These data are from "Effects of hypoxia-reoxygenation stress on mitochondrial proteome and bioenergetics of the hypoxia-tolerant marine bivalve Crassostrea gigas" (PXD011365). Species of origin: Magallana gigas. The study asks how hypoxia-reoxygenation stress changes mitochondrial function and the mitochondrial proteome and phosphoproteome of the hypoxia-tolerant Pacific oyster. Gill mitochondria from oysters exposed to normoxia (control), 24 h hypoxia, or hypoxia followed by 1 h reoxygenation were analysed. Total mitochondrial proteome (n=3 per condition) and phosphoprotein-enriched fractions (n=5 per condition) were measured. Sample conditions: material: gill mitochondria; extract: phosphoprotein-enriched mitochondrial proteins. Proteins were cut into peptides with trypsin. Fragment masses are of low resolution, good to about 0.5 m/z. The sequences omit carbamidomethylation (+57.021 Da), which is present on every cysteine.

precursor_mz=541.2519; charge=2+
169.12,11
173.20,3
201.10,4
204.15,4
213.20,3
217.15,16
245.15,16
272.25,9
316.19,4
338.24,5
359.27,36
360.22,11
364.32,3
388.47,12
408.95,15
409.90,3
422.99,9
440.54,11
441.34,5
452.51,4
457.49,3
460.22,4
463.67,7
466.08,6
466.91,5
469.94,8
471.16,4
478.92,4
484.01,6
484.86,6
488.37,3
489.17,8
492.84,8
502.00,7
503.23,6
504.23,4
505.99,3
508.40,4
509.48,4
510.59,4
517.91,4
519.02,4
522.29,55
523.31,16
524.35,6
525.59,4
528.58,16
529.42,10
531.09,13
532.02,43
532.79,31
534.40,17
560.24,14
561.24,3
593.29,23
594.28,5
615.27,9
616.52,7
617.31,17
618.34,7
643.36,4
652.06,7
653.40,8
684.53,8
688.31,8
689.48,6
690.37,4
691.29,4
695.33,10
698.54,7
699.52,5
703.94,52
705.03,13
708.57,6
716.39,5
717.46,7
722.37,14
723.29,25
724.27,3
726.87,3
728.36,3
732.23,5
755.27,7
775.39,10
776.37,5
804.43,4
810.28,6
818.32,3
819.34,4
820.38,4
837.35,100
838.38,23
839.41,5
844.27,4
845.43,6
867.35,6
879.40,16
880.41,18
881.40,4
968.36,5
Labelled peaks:
m/z 272.25: y2 +PR
m/z 359.27: y3 +S
m/z 522.29: y4 +Y
m/z 593.29: y5 +A
m/z 722.37: y6 +E
m/z 837.35: y7 +D
m/z 968.36: y8 +M
m/z 245.15: b2 +LM
m/z 360.22: b3 +D
m/z 489.17: b4 +E
m/z 560.24: b5 +A
m/z 723.29: b6 +Y
m/z 810.28: b7 +S
m/z 819.34: y7-H2O
m/z 217.15: a2
m/z 695.33: a6
m/z 879.40: a8
m/z 532.02: precursor-H2O²⁺
m/z 523.31: y4 iso1
m/z 561.24: b5 iso1
m/z 594.28: y5 iso1
m/z 724.27: b6 iso1
m/z 838.38: y7 iso1
Proposed peptide: LMDEAYSPR
Confidence: confident
Calculated mass: 1080.4910 Da | Matched intensity: 45% | Bonds covered: 7 of 8 | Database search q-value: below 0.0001 | Observed mass: 1080.489 Da | Residues the ladder does not order: P8-R9